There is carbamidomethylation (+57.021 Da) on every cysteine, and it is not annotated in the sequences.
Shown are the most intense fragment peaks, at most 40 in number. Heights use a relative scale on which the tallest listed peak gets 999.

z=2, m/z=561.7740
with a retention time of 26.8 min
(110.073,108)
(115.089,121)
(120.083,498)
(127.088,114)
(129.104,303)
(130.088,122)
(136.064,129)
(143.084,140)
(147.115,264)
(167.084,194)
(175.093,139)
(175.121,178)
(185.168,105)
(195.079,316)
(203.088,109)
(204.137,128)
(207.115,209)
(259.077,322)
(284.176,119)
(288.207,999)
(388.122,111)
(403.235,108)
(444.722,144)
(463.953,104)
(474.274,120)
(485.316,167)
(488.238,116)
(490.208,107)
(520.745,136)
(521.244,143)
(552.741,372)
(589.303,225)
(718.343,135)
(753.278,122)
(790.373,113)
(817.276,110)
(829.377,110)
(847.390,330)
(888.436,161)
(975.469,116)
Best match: FSGM[Oxidation]DSVVHK (0.90)
Mods: oxidation on M4 | Chemical formula: C48H75N13O16S | Calculated monoisotopic mass: 1121.5175 Da | Intensity explained: 28% | Cleavages seen: 4 of 9 | Residues the ladder does not order: G3-V8
Annotated peaks: 110.073 [H immonium] | 120.083 [F immonium] | 129.104 [y(1)-18] | 130.088 [y(1)-17] | 147.115 [y(1)] | 207.115 [a(2)] | 284.176 [y(2)] | 444.722 [y(8)^2] | 488.238 [y(9)^2] | 888.436 [y(8)] | 975.469 [y(9)]

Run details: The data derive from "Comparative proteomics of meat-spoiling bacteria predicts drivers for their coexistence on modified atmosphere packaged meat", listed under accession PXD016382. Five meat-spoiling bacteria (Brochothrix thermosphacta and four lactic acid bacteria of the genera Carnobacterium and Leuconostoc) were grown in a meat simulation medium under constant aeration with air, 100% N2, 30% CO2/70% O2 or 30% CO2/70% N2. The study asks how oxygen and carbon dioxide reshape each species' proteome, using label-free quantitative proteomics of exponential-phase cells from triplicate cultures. Recorded for this sample: material: bacterial cells; medium: meat simulation medium; time: exponential growth phase. The protein sample was treated with trypsin for digestion. Acquired on Q Exactive HF-X with HCD.